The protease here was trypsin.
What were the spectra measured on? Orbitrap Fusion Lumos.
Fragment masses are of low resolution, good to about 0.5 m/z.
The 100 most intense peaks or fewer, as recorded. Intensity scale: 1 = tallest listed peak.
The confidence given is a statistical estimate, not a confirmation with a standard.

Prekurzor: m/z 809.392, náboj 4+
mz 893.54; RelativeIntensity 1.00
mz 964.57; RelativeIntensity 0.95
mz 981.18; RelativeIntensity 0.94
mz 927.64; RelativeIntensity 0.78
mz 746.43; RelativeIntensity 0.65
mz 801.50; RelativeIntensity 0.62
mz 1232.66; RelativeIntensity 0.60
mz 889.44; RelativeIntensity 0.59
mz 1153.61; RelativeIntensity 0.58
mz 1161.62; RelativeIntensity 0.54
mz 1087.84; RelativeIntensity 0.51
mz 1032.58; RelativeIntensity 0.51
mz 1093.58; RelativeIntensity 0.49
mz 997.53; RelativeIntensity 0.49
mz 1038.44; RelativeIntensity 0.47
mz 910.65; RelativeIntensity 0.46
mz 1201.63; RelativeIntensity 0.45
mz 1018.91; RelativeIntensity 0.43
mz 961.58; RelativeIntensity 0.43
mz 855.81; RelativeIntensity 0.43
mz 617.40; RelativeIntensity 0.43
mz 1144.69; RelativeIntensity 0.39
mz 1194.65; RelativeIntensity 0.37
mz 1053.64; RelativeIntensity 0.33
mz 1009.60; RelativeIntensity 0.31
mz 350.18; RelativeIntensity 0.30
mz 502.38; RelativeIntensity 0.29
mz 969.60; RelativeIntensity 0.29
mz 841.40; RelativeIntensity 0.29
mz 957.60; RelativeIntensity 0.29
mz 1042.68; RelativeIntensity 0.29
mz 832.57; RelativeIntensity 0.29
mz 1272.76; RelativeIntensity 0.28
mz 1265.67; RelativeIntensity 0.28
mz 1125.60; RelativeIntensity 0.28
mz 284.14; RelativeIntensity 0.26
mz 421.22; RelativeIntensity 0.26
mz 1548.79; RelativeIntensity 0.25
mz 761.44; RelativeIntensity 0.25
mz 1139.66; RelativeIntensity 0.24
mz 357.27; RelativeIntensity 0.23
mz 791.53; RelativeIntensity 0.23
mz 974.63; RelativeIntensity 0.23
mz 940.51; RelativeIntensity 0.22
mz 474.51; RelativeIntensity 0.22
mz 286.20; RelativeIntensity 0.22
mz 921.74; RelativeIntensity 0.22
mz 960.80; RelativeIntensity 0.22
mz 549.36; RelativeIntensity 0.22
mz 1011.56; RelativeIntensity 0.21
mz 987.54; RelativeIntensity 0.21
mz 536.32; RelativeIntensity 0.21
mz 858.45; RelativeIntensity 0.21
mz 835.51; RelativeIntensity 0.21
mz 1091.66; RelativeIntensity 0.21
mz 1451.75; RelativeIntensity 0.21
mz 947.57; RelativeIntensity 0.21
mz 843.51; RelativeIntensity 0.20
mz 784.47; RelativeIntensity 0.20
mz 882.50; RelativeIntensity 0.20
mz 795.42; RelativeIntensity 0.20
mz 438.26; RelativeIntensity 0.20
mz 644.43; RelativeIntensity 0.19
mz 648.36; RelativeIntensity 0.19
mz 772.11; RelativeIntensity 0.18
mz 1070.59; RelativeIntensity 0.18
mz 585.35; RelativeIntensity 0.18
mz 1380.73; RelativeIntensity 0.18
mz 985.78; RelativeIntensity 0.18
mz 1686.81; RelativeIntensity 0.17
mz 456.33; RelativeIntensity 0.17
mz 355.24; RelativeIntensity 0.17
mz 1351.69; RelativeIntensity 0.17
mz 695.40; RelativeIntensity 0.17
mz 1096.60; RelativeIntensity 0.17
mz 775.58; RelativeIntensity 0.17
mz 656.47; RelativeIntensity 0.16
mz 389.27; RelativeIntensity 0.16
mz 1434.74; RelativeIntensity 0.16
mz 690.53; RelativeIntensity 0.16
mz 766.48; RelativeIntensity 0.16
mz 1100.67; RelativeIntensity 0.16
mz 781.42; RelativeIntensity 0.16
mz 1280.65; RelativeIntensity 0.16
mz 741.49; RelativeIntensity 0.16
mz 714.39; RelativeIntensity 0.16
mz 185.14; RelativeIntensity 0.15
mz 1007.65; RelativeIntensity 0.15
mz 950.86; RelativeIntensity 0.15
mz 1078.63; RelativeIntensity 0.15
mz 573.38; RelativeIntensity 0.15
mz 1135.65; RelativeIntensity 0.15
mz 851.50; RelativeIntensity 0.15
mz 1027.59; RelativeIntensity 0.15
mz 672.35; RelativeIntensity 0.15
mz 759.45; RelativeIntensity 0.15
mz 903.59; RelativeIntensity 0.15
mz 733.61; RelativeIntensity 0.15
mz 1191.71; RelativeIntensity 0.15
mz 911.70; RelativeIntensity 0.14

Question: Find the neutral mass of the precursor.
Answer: With 1.00728 as the proton mass, (m/z − 1.00728) × 4 = 3233.539 Da.

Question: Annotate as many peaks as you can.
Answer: 350.18: b3; 389.27: y3; 421.22: b4; 502.38: y4; 573.38: b6-H2O; 617.40: y5; 672.35: b7-H2O; 690.53: b7; 746.43: y6; 759.45: b8-H2O; 893.54: y7; 964.57: y8; 981.18: y18(2+); 985.78: b19(2+); 1093.58: y9; 1194.65: y10; 1265.67: y11; 1380.73: y12; 1451.75: y13; 1548.79: y14; 1686.81: b16

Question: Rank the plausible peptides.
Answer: SFDALGVSPDERTDPVPADATEAFEDLLTR, 0.99

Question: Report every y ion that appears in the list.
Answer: y3, y4, y5, y6, y7, y8, y9, y10, y11, y12, y13, y14 and y18.

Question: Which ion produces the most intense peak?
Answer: The m/z 893.54 peak is y7, meaning the last 7 residues (FEDLLTR), charge 1+.

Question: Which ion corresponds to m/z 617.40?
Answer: At m/z 617.40 the ion is y5, which denotes the last 5 residues (DLLTR), charge 1+.